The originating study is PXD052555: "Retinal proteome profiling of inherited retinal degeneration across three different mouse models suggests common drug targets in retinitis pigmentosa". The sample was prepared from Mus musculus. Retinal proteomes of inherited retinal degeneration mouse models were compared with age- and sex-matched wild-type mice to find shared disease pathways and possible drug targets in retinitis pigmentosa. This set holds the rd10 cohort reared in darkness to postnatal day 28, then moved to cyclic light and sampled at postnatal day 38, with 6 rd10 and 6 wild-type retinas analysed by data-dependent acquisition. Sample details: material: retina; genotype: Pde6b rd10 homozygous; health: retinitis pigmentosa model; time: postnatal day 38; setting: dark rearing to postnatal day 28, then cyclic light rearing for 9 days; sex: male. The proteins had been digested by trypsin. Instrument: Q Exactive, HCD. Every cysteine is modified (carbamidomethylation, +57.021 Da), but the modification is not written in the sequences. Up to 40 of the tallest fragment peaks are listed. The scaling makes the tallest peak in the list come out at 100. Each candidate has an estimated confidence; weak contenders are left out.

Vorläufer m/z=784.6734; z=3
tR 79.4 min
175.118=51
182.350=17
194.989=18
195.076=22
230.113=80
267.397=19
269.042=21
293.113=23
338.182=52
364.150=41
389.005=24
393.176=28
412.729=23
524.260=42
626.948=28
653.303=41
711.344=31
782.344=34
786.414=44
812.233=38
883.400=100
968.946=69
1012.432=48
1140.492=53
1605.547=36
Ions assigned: 175.118: y(1), 230.113: b(2), 293.113: int(YE), 338.182: y(2), 364.150: int(YEA), 393.176: b(3), 524.260: y(3), 653.303: y(4), 782.344: y(5), 883.400: y(6), 1012.432: y(7), 1140.492: y(8)
Candidate: TQYEAVATSNM[Oxidation]QETEEWYR (confidence 0.99)
Mass error: -1.2 ppm | Intensity explained: 60% | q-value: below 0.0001 | Species: Mus musculus | Neutral mass: 2350.998 Da | Residues whose order the peaks leave open: T1-Q2, E4-M11